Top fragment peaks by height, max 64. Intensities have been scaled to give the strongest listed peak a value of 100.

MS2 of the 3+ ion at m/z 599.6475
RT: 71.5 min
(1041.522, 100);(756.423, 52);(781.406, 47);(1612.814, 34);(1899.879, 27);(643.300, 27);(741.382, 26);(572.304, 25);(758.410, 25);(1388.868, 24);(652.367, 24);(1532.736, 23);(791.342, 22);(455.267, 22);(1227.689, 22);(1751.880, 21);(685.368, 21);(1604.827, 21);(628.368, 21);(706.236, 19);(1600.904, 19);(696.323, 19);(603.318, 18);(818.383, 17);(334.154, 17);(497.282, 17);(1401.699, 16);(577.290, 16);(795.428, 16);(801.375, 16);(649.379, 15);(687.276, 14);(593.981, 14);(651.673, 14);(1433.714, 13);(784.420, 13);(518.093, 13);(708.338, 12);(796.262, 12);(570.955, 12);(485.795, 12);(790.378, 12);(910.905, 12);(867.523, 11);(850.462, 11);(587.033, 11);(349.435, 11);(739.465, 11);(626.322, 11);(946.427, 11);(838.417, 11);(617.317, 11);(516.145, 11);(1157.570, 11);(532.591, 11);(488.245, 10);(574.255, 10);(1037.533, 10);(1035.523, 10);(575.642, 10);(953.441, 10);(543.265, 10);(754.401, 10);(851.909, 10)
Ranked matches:
1. ALKDSLQPYEAAYLSK - 0.90
Mods: none | Elemental formula: C82H129N19O26 | Protein: Conserved oligomeric Golgi complex subunit 5 (COG5, Q9UP83) | Residues: 473-488 | Protein's organism: Homo sapiens | Precursor neutral mass: 1795.921 Da
Labelled peaks:
  652.367 y6+
  781.406 y7+ +E
  1041.522 y9+ +PY
  1612.814 y14+
  628.368 b6+
  756.423 b7+ +Q
  593.981 parent-NH3+++

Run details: Material from Homo sapiens was analysed. Conditions of this sample: material: esophageal biopsy. Digestion enzyme: trypsin. MS instrument: timsTOF Pro 2.